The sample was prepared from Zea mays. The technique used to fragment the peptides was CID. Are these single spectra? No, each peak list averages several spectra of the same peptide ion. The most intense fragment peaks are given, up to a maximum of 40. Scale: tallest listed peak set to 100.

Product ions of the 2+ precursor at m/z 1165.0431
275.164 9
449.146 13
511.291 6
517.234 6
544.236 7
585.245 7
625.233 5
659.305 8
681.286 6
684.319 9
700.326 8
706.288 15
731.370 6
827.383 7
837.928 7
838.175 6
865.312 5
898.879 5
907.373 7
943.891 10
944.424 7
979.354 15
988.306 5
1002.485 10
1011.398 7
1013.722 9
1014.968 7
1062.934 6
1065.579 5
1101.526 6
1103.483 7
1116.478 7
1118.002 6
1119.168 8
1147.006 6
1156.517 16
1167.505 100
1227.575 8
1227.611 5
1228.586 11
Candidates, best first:
  EGTPAEVAADASKPVAESGISNDN (fairly high)
Calculated monoisotopic mass: 2328.0717 Da | Stretches of unproven order: E1-E6, A8-A11, S12-K13, P14-E17, S18-I20, S21-N24
Peaks accounted for:
449.146 y(4)
706.288 y(7)
659.305 y(13)²⁺
585.245 b(6)
684.319 b(7)
1227.575 b(13)
544.236 y(5)-H2O
1156.517 precursor-NH3²⁺
1228.586 b(13)+i